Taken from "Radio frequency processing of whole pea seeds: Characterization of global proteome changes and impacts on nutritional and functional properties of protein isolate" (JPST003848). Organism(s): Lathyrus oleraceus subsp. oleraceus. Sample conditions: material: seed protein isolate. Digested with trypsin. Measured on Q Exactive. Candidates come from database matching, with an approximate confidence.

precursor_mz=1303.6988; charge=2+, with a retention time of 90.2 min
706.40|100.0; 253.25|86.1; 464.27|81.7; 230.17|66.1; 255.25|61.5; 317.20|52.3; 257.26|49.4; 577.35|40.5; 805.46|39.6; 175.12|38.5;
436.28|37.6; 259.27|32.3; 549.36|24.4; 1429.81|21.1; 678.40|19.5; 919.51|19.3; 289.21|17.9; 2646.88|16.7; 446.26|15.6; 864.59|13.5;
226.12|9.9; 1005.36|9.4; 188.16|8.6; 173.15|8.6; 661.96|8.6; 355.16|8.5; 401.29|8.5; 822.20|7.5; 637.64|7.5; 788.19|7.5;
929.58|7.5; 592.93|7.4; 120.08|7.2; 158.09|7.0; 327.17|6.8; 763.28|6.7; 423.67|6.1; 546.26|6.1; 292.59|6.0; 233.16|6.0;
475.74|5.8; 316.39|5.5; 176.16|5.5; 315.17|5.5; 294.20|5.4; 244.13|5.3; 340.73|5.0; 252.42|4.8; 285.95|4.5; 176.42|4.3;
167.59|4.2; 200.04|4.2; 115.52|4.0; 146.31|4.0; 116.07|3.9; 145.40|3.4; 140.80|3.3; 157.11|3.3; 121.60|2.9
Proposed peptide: (+229.16)-SFIEVNEEGTEAAAATAATILLR (90%)
Monoisotopic mass: 2605.3802 Da
Matched intensity: 59%
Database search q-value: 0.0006
Protein match: Serpin domain-containing protein (KIW84_051541, A0A9D4WMC9)
Protein's organism: Pisum sativum
Observed mass: 2605.383 Da
Order taken from the database: G9-A14, A15-I20
Interpreted peaks: 120.08 immonium F | 157.11 y1-H2O | 158.09 y1-NH3 | 175.12 y1 | 226.12 int AAT-H2O | 230.17 tag ion | 244.13 int AAT | 289.21 a1 | 315.17 int AAAT | 317.20 b1 | 401.29 y3 | 436.28 a2 | 446.26 b2-H2O | 464.27 b2 | 549.36 a3 | 577.35 b3 | 678.40 a4 | 706.40 b4 | 805.46 b5 | 919.51 b6 | 929.58 y9 | 1429.81 y15